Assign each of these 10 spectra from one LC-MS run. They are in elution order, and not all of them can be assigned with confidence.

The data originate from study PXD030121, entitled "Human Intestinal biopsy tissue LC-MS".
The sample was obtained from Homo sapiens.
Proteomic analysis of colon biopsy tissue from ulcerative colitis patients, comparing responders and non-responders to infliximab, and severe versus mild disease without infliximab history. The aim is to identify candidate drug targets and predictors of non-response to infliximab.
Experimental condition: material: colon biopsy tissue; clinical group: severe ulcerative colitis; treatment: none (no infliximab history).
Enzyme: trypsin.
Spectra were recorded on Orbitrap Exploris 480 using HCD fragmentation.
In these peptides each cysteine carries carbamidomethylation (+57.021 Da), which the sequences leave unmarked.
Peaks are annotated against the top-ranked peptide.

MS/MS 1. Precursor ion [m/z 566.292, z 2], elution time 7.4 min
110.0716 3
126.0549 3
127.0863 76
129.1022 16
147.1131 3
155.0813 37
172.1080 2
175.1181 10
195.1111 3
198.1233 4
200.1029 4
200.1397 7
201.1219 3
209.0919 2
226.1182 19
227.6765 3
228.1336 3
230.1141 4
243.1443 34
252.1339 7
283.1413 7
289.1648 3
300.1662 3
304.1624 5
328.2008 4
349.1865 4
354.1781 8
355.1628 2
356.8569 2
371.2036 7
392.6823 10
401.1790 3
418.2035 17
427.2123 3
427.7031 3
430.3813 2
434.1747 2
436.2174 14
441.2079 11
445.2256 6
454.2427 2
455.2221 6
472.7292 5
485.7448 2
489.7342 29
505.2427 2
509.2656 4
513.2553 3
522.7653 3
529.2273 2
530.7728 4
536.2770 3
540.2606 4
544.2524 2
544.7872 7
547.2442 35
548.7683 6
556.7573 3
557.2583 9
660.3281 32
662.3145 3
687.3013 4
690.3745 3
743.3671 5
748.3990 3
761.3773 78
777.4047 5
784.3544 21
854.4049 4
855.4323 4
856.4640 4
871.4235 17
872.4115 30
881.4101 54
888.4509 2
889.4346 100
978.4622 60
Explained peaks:
- 175.1181: y1
- 304.1624: y2
- 418.2035: y3
- 547.2442: y4
- 660.3281: y5
- 761.3773: y6
- 889.4346: y7
- 445.2256: y7++
- 530.7728: y8++
- 243.1443: b2
- 371.2036: b3
- 401.1790: y3-NH3
- 529.2273: y4-H2O
- 743.3671: y6-H2O
- 871.4235: y7-H2O
- 872.4115: y7-NH3
- 436.2174: y7-H2O++
- 226.1182: b2-NH3
- 354.1781: b3-NH3
- 454.2427: b4-H2O
- 455.2221: b4-NH3
- 230.1141: internal QT
- 300.1662: internal K[+43.0058]Q
Plausible peptides:
- AK[+43.0058]QTLENER (confidence 85%)
- anything else (confidence 15%)
Intensity explained: 48%; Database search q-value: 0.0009; Taxon: Homo sapiens

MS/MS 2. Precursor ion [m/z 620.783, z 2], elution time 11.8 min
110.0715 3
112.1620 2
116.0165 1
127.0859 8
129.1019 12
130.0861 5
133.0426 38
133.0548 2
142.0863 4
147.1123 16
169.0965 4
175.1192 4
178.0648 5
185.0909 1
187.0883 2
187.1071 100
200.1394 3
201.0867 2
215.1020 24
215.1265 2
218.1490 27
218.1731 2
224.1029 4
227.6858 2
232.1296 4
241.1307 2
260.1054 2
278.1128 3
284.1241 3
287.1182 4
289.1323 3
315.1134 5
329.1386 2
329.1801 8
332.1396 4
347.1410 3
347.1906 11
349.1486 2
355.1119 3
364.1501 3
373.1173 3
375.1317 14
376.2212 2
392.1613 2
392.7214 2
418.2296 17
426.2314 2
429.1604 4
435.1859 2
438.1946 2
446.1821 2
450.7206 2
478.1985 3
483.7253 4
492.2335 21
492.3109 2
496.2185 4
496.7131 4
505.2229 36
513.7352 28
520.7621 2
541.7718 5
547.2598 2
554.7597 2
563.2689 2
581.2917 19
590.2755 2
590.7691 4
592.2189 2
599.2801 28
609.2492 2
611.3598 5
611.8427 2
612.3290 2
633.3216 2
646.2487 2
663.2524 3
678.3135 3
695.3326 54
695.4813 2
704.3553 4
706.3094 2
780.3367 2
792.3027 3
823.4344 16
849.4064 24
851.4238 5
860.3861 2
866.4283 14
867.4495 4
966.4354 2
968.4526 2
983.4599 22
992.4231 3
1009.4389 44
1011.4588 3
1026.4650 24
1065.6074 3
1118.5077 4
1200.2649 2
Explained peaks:
- 147.1123: y1
- 218.1490: y2
- 347.1906: y3
- 418.2296: y4
- 581.2917: y5
- 695.3326: y6
- 866.4283: y7
- 1026.4650: y8
- 513.7352: y8++
- 563.2689: y9++
- 215.1020: b2
- 375.1317: b3
- 129.1019: y1-H2O
- 130.0861: y1-NH3
- 200.1394: y2-H2O
- 329.1801: y3-H2O
- 678.3135: y6-NH3
- 849.4064: y7-NH3
- 1009.4389: y8-NH3
- 505.2229: y8-NH3++
- 554.7597: y9-NH3++
- 187.1071: a2
- 347.1410: a3
- 201.0867: internal AE
- 260.1054: internal VC
- 278.1128: internal NY
- 332.1396: internal CK[+43.0058]
- 349.1486: internal NYA
- 364.1501: internal YAE
- 435.1859: internal YAEA
- 446.1821: internal CK[+43.0058]N
- 133.0426: imm(C(cam))
Plausible peptides:
- DVCK[+43.0058]NYAEAK (confidence 90%)
Intensity explained: 67%; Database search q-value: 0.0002; Taxon: Homo sapiens

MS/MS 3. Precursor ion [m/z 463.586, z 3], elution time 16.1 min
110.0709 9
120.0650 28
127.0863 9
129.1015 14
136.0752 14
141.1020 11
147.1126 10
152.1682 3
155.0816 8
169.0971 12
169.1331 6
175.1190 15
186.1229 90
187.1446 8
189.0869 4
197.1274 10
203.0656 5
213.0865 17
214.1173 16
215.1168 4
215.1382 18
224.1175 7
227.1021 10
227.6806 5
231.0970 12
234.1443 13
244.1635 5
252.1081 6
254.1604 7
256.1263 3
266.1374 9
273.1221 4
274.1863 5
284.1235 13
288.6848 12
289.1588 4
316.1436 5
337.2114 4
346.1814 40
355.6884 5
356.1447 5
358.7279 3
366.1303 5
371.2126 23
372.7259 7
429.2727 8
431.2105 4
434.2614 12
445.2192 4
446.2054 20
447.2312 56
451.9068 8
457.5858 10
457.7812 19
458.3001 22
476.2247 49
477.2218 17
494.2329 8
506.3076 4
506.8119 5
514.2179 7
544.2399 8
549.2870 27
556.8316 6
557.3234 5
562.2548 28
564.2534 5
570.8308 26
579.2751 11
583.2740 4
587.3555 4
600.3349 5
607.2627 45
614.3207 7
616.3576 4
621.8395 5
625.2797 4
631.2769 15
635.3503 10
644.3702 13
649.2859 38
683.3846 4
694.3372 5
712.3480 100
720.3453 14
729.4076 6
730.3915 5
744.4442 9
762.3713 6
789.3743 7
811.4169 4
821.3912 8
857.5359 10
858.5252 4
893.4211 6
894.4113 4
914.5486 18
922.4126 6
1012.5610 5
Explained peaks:
- 120.0650: y1
- 288.6848: b5++
- 337.2114: b6++
- 744.4442: b7
- 372.7259: b7++
- 857.5359: b8
- 429.2727: b8++
- 914.5486: b9
- 457.7812: b9++
- 506.3076: b10++
- 570.8308: b11++
- 635.3503: b12++
- 231.0970: y2-H2O
- 514.2179: y5-H2O
- 457.5858: prec-H2O+++
- 506.8119: b10++ iso1
Plausible peptides:
- KPRPPPALGPEET (confidence 90%)
Intensity explained: 15%; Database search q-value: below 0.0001; Taxon: Homo sapiens

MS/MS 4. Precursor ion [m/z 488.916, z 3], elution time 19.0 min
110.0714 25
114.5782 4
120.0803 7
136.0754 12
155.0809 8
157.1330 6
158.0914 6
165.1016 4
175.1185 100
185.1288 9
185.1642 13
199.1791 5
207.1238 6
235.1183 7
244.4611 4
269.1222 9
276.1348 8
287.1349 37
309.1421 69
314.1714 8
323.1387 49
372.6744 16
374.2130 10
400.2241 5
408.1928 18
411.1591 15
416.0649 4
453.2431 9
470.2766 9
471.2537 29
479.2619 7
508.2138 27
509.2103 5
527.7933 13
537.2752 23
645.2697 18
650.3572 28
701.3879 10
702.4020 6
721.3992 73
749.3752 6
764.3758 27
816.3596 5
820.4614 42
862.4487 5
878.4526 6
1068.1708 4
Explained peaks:
- 175.1185: y1
- 374.2130: y3
- 537.2752: y4
- 650.3572: y5
- 721.3992: y6
- 820.4614: y7
- 479.2619: y8++
- 527.7933: y9++
- 411.1591: b4
- 508.2138: b5
- 645.2697: b6
- 323.1387: b6++
- 372.6744: b7++
- 408.1928: b8++
- 158.0914: y1-NH3
- 269.1222: a3
- 157.1330: internal AL-CO
- 185.1288: internal AL
- 207.1238: internal PH-CO
- 235.1183: internal PH
- 110.0714: imm(H)
- 136.0754: imm(Y)
Plausible peptides:
- QAD[-18.0106]NPHVALYQAR (confidence 85%)
- anything else (confidence 15%)
Intensity explained: 64%; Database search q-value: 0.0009; Taxon: Homo sapiens

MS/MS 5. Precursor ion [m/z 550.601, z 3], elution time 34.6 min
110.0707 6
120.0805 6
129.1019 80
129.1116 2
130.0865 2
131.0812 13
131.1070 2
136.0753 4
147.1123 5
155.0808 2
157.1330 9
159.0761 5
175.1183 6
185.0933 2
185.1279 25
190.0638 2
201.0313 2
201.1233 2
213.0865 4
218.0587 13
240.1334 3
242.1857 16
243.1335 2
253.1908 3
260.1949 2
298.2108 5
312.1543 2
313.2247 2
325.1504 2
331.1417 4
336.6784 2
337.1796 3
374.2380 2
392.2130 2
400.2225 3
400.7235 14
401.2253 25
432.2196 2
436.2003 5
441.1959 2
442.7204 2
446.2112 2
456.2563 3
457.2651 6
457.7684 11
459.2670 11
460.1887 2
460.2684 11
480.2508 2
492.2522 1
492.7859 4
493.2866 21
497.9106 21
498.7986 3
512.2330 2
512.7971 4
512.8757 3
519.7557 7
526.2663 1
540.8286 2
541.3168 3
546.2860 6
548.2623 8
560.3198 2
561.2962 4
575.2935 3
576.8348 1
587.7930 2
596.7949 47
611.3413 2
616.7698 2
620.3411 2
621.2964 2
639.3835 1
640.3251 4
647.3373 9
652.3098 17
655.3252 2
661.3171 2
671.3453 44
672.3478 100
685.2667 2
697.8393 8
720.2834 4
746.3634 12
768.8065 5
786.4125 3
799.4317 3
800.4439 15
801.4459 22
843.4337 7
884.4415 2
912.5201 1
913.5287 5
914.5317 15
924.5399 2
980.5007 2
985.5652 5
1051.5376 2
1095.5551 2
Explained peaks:
- 147.1123: y1
- 260.1949: y2
- 374.2380: y3
- 560.3198: y4
- 786.4125: y6
- 843.4337: y7
- 980.5007: y8
- 1051.5376: y9
- 526.2663: y9++
- 640.3251: y11++
- 697.8393: y12++
- 746.3634: y13++
- 497.9106: y13+++
- 159.0761: b2
- 129.1019: y1-H2O
- 130.0865: y1-NH3
- 242.1857: y2-H2O
- 671.3453: y5-H2O
- 131.0812: a2
- 312.1543: internal PDV
- 441.1959: internal PDVE
- 512.2330: internal PDVEA
- 110.0707: imm(H)
Plausible peptides:
- SAPDVEAHGPEWNLK (confidence 99%)
Intensity explained: 31%; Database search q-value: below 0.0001; Taxon: Homo sapiens

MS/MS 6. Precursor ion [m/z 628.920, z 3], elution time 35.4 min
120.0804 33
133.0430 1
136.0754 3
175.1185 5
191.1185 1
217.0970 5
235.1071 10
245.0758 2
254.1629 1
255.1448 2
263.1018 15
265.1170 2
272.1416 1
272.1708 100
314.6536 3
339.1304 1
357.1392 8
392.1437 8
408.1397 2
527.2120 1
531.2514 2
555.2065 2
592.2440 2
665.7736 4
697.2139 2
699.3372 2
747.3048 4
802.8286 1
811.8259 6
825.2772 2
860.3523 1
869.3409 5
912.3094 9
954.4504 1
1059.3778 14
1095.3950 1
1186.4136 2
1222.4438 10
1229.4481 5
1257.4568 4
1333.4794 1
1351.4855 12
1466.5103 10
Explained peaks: -
Plausible peptides: not identified

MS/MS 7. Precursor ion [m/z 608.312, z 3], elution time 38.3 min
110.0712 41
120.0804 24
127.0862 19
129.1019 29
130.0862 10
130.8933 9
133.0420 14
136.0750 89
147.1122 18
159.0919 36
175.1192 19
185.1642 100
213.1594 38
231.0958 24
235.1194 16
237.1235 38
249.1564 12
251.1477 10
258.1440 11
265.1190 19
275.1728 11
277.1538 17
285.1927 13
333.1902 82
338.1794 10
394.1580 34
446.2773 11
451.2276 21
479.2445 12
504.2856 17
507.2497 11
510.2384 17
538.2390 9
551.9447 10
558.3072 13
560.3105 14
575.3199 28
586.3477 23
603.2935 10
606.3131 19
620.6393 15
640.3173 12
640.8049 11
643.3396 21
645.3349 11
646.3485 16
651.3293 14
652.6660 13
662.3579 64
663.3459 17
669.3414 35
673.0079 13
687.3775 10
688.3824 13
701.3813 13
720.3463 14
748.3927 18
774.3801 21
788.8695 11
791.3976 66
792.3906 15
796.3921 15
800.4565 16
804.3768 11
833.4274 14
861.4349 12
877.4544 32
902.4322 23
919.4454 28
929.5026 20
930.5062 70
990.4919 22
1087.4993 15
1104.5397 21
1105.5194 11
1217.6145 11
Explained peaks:
- 175.1192: y1
- 333.1902: y3
- 504.2856: y4
- 575.3199: y5
- 662.3579: y6
- 791.3976: y7
- 919.4454: y8
- 990.4919: y9
- 1104.5397: y10
- 1217.6145: y11
- 213.1594: b2
- 606.3131: b5
- 833.4274: b7
- 558.3072: y5-NH3
- 645.3349: y6-NH3
- 774.3801: y7-NH3
- 902.4322: y8-NH3
- 451.2276: y8-H2O++
- 1087.4993: y10-NH3
- 701.3813: b6-H2O
- 185.1642: a2
- 231.0958: internal TE
- 249.1564: internal YL-CO
- 277.1538: internal YL
- 394.1580: internal TEY
- 136.0750: imm(Y)
Plausible peptides:
- VITEYLNAQESAK[+43.0058]SAR (confidence 90%)
Intensity explained: 48%; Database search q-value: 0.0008; Taxon: Homo sapiens

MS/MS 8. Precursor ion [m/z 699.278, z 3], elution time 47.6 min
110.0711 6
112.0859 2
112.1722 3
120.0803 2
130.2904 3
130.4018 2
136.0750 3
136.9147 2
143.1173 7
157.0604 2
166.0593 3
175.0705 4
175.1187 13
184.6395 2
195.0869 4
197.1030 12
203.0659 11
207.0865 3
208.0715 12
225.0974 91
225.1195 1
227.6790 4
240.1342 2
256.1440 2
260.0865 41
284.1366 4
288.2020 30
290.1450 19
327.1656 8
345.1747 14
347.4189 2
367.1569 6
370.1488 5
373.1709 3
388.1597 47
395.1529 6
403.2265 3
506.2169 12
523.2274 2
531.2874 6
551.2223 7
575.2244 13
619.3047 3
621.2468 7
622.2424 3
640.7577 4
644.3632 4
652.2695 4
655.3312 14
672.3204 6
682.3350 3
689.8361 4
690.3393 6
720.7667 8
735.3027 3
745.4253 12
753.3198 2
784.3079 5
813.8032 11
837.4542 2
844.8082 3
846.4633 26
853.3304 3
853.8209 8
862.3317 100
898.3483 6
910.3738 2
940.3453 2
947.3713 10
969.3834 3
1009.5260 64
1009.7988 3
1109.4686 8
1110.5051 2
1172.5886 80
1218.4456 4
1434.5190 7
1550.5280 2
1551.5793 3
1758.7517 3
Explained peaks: -
Plausible peptides: unassigned

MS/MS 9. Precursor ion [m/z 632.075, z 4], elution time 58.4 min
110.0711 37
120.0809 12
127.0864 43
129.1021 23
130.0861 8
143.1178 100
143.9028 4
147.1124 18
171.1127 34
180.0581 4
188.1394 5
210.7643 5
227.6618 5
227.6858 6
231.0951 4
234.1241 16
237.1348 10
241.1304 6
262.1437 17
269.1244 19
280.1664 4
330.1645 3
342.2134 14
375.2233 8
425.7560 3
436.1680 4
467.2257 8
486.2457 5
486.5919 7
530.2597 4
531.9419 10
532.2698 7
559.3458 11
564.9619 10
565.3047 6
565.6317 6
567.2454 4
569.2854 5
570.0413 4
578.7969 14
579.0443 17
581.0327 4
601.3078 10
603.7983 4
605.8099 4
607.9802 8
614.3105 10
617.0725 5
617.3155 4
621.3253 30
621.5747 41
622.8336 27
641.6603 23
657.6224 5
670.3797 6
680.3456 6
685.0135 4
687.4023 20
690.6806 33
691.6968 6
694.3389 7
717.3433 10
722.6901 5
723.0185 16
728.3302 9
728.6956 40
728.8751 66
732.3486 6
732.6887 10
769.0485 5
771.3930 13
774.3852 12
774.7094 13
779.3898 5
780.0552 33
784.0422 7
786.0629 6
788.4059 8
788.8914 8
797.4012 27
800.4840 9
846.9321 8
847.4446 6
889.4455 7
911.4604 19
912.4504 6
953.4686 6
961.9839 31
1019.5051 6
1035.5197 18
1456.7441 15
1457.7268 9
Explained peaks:
- 147.1124: y1
- 262.1437: y2
- 375.2233: y3
- 559.3458: y5
- 687.4023: y6
- 800.4840: y7
- 622.8336: y11++
- 680.3456: y12++
- 1456.7441: y13
- 728.8751: y13++
- 486.2457: y13+++
- 797.4012: y14++
- 531.9419: y14+++
- 846.9321: y15++
- 564.9619: y15+++
- 911.4604: y16++
- 607.9802: y16+++
- 961.9839: y17++
- 641.6603: y17+++
- 1035.5197: y18++
- 690.6806: y18+++
- 728.6956: y19+++
- 171.1127: b2
- 342.2134: b3
- 1019.5051: b18++
- 129.1021: y1-H2O
- 130.0861: y1-NH3
- 670.3797: y6-NH3
- 788.4059: y14-H2O++
- 788.8914: y14-NH3++
- 953.4686: y17-NH3++
- 143.1178: a2
- 237.1348: internal VH
- 330.1645: internal TEV
- 467.2257: internal TEVH
- 110.0711: imm(H)
- 120.0809: imm(F)
Plausible peptides:
- AVK[+43.0058]NFTEVHPDYGSHIQALLDK (confidence 90%)
Intensity explained: 58%; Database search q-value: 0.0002; Taxon: Homo sapiens

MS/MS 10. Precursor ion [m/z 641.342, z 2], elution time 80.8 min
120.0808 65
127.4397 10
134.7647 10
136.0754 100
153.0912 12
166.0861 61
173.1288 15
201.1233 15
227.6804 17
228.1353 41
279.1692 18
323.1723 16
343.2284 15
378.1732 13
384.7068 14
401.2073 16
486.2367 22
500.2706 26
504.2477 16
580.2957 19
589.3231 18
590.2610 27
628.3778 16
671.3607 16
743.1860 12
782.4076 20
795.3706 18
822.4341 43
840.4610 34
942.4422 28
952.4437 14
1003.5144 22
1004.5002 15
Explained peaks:
- 166.0861: y1
- 279.1692: y2
- 782.4076: y7
- 201.1233: b2
- 500.2706: b5
- 1003.5144: b10
- 822.4341: b9-H2O
- 173.1288: a2
- 504.2477: internal PGVSY
- 120.0808: imm(F)
- 136.0754: imm(Y)
Plausible peptides:
- VTGLEPGVSYIF (confidence 80%)
- anything else (confidence 20%)